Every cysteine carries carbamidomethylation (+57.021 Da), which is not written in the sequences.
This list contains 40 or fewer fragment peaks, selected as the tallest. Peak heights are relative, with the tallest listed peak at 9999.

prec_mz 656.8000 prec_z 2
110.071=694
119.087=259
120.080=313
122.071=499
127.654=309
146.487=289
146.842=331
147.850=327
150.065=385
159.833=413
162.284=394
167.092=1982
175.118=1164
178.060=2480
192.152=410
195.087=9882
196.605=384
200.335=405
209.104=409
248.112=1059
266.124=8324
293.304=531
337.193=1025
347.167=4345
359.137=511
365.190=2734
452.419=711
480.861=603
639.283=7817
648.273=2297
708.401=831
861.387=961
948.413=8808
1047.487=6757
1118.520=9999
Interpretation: GHAVSNVWDGDR
Confidence in the match: fairly high
Calculated monoisotopic mass: 1311.5956 Da
Mass error: -7.7 ppm
Intensity explained: 76%
Bonds covered: 7 of 11
Protein match: Ubiquitin carboxyl-terminal hydrolase MINDY-3 (MINDY3, Q9H8M7)
Location: 227-238
Protein's organism: Homo sapiens
Precursor neutral mass: 1311.585 Da
Stretches of unproven order: G1-H2, N6-V7, W8-D9, G10-D11
Peak assignments: H immonium = 110.071 | a2 = 167.092 | y1 = 175.118 | b2 = 195.087 | internal HA = 209.104 | b3-H2O = 248.112 | b3 = 266.124 | y3 = 347.167 | internal WDG = 359.137 | b4 = 365.190 | y5 = 648.273 | y7 = 861.387 | y8 = 948.413 | y9 = 1047.487 | y10 = 1118.520

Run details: The material is from Homo sapiens. Peptide fragmentation: HCD.